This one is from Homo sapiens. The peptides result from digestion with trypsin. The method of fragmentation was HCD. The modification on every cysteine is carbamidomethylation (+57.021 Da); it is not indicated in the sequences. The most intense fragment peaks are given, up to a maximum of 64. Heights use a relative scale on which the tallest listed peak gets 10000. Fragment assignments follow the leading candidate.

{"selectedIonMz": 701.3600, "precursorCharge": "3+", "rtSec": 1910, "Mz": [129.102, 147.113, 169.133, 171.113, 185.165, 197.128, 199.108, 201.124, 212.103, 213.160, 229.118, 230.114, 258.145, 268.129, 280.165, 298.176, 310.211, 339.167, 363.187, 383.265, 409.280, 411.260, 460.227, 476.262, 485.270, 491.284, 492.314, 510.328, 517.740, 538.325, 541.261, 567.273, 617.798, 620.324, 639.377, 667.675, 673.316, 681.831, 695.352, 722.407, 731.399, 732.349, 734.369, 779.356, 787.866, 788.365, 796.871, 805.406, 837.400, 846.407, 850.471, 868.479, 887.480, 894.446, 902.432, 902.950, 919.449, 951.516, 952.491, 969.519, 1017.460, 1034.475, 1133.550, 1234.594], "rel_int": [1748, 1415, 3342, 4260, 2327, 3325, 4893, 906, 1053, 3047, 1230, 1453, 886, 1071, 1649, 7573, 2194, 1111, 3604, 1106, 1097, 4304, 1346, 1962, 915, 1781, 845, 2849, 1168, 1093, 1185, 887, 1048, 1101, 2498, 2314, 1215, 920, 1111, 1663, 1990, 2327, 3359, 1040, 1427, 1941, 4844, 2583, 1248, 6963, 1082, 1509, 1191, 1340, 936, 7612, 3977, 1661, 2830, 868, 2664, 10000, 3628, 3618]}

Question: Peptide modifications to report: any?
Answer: No.

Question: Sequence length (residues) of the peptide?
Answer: Its length is 19 residues.

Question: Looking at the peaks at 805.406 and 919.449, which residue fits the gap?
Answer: Measured gap 114.043 versus residue mass 114.043: a match to asparagine (N).

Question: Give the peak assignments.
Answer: {"y1 +K": 147.113, "y3 +SE": 363.187, "y4 +K": 491.284, "y5 +E": 620.324, "y6 +N": 734.369, "y7 +A": 805.406, "y8 +N": 919.449, "y8 2+": 460.227, "y9 +D": 1034.475, "y9 2+": 517.740, "y10 +V": 1133.550, "y10 2+": 567.273, "y11 +T": 1234.594, "y11 2+": 617.798, "y12 2+ +Q": 681.831, "y13 2+ +T": 732.349, "y14 2+ +E": 796.871, "y15 2+ +V": 846.407, "y16 2+ +L": 902.950, "y17 2+ +V": 952.491, "y18 3+ +P": 667.675, "b2 +TP": 199.108, "b3 +V": 298.176, "b4 +L": 411.260, "b5 +V": 510.328, "b6 +E": 639.377, "b8 +TQ": 868.479, "b9 +T": 969.519, "y1-H2O": 129.102, "y2-H2O": 258.145, "y12-NH3 2+": 673.316, "y14-H2O 2+": 787.866, "y15-H2O 2+": 837.400, "y16-NH3 2+": 894.446, "b3-H2O": 280.165, "b5-H2O": 492.314, "b7-H2O": 722.407, "b8-H2O": 850.471, "b9-H2O": 951.516, "a2": 171.113, "a4": 383.265, "p-H2O 3+": 695.352, "internal PV-CO": 169.133, "internal VL-CO": 185.165, "internal PV": 197.128, "internal TV": 201.124, "internal TQ-H2O": 212.103, "internal VL": 213.160, "internal VE": 229.118, "internal TQ": 230.114, "internal PVL": 310.211, "internal PVLV": 409.280, "internal PVLVE": 538.325, "y14-H2O 2+ isotope": 788.365}

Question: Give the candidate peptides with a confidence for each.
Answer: TPVLVETQTVDNANEKSEK
Match confidence: very likely, 95%